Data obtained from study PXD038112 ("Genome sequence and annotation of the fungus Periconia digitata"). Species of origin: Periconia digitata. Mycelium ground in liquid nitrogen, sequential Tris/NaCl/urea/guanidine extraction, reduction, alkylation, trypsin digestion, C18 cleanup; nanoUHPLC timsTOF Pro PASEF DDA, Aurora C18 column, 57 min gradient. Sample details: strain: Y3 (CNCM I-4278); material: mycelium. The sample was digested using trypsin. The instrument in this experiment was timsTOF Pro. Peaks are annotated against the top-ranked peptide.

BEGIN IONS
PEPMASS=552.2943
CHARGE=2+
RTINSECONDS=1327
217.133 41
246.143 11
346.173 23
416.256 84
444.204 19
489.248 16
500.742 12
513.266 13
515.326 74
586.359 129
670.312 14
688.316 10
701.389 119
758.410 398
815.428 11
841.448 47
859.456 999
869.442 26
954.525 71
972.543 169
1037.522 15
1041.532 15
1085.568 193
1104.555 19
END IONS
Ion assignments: 217.133 a2 | 346.173 b3 | 416.256 y4 | 515.326 y5 | 586.359 y6 | 670.312 b7-H2O | 701.389 y7 | 758.410 y8 | 841.448 y9-H2O | 859.456 y9 | 954.525 y10-H2O | 972.543 y10
Shortlist:
1. MLTGDAVGIAR (prob. 0.99)
PTMs: none
Formula: C46H82N14O15S
Monoisotopic mass: 1102.5805 Da
Precursor error: -5.8 ppm
Intensity explained: 86%
Bonds covered: 7 of 10
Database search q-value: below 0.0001
Protein match: Plasma membrane ATPase (PDIGIT_LOCUS4206, A0A9W4U9A9)
Species: Periconia digitata
Precursor neutral mass: 1102.574 Da